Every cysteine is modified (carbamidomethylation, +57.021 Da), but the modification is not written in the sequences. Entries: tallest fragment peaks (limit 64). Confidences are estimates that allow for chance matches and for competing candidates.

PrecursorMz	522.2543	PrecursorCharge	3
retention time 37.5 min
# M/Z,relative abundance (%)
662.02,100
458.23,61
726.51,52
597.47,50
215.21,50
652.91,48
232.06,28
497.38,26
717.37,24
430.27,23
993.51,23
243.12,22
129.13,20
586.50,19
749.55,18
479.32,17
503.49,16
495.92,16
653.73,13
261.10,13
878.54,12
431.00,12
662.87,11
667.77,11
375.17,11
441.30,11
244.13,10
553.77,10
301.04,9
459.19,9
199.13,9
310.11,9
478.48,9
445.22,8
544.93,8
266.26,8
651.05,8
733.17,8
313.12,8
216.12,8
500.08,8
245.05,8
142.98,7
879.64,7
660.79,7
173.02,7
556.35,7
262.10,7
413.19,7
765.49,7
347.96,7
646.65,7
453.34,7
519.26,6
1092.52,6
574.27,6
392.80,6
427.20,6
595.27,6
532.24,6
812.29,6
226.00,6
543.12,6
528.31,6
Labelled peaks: 232.06 [y2 +GR], 458.23 [y4 +PE], 586.50 [y5 +K], 749.55 [y6 +Y], 375.17 [y6 2+], 878.54 [y7 +E], 993.51 [y8 +D], 497.38 [y8 2+], 553.77 [y9 2+ +L], 597.47 [y10 2+ +S], 662.02 [y11 2+ +E], 726.51 [y12 2+ +E], 243.12 [b2 +LE], 667.77 [b11 2+], 652.91 [y11-H2O 2+], 717.37 [y12-H2O 2+], 215.21 [a2], 441.30 [b4-H2O or y4-NH3], 879.64 [y7 M+1]
First choice: LEESLDEYKPEGR - 0.99
PTMs: none; Calculated mass: 1563.7417 Da; Mass error: -0.4 ppm; Intensity explained: 59%; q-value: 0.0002; Protein: MxaD protein (mxaD, Q49142); Position in protein: 81-93

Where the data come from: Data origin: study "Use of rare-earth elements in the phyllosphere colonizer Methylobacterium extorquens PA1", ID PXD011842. Sample source (organism): Methylorubrum extorquens PA1. Conditions of this sample: strain: PA1; material: bacterial cells. For digestion, trypsin was used. The spectra come from Orbitrap Fusion, and fragmentation was by HCD. Expect fragment mass errors of up to 0.5 m/z.